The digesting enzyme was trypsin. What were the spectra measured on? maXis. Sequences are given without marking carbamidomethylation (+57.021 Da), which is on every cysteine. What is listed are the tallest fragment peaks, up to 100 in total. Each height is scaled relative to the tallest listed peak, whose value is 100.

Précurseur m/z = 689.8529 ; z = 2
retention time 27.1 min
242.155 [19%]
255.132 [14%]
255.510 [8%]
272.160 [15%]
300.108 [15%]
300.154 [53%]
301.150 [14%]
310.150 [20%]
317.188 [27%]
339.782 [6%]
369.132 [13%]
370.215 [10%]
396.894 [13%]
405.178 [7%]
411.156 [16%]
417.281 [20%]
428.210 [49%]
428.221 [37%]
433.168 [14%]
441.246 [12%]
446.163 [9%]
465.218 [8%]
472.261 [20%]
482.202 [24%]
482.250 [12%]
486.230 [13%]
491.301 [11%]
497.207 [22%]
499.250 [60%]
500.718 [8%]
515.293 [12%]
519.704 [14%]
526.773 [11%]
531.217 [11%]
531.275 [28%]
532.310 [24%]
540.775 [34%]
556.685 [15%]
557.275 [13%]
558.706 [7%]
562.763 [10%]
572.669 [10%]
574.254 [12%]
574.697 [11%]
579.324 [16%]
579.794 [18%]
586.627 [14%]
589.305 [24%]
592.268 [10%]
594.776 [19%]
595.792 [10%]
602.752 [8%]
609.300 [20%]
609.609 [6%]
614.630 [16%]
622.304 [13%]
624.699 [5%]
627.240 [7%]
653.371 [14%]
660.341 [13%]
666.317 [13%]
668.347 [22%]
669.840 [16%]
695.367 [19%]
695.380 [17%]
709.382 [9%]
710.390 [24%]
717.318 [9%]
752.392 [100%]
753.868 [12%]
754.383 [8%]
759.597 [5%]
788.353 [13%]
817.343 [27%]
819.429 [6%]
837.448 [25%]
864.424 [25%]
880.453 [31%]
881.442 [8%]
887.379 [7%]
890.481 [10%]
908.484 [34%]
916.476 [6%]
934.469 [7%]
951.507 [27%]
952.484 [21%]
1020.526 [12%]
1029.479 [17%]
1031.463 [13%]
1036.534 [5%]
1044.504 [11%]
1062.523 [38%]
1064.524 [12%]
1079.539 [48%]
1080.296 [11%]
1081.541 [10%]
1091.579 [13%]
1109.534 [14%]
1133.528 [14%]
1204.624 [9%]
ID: DALQAQGYDK[Carbamyl]VK
Est. probability: 80%
Runners-up: DALQAQGYDKVK[Carbamyl] (10%)
Localization is not certain.
Measured neutral mass: 1377.691 Da
Labelled peaks (best match): {"272.16": "a3", "300.15": "b3", "417.28": "y3", "428.21": "b4", "441.25": "int. LQAQ", "499.25": "b5", "531.28": "y9-H2O++", "532.31": "y4", "609.30": "b6-H2O", "666.32": "b7-H2O", "695.37": "y5", "752.39": "y6", "880.45": "y7", "934.47": "y8-NH3", "951.51": "y8", "1062.52": "y9-NH3", "1079.54": "y9", "1133.53": "b10"}